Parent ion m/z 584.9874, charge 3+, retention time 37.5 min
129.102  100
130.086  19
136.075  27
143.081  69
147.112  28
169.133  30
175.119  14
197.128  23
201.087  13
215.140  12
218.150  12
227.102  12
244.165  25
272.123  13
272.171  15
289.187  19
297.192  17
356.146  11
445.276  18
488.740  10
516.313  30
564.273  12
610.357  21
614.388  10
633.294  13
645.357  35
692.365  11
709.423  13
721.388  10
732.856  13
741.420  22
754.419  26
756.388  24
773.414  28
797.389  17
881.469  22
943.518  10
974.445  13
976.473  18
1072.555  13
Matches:
1) AAEPAKIEAVQEAGVAAK: 0.99
Modified residues: none
Elemental formula: C76H129N21O26
Error: -0.8 ppm
Explained intensity: 62%
Bond coverage: 12 of 17
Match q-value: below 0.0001
Fragment matches: y1-H2O 129.102, y1-NH3 130.086, b2 143.081, y1 147.112, internal AE 201.087, y2 218.150, internal EP 227.102, b3 272.123, y3 289.187, internal PAK 297.192, y5 445.276, y6 516.313, internal PAKIEA 610.357, y7 645.357, y15++ 741.420, y8-NH3 756.388, y8 773.414, b9 881.469, y10 943.518, y11 1072.555

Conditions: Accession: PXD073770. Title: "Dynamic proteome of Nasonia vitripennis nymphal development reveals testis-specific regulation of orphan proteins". The sample material stems from Nasonia vitripennis. The digest was prepared with trypsin. Recorded on Q Exactive HF.